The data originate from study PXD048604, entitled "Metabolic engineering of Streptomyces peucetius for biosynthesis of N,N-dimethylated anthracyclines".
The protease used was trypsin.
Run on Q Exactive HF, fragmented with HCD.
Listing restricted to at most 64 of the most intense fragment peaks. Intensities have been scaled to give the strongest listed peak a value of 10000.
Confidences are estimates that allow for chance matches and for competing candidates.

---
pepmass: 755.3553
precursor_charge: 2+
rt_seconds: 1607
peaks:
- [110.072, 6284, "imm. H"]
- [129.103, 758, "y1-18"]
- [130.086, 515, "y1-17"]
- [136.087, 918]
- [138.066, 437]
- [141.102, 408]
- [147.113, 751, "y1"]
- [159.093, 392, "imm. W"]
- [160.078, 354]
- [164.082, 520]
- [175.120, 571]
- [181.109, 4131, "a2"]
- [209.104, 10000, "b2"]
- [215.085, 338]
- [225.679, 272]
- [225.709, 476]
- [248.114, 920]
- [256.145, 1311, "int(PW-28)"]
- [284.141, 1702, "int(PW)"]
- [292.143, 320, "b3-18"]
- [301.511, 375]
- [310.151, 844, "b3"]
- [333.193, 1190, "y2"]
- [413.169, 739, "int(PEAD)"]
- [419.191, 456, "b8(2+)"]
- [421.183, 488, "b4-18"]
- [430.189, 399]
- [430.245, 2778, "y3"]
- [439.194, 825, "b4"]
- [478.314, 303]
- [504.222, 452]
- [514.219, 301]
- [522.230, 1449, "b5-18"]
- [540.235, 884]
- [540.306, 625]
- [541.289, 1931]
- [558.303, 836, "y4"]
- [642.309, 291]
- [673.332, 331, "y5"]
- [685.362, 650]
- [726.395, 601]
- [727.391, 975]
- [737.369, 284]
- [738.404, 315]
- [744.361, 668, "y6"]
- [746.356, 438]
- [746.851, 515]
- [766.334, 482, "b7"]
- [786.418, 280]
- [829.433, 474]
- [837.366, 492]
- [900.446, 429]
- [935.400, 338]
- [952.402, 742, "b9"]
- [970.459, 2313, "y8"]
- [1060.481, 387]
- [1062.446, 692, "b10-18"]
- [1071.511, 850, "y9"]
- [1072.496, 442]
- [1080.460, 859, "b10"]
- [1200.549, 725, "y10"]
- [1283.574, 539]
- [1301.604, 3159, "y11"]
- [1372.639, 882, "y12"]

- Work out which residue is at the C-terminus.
  Lysine (K)

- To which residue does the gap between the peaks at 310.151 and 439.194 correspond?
  Gap: 129.043 | Match: glutamate (E) | Residue mass: 129.043

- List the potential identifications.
  HATETPEADQPWK, 99%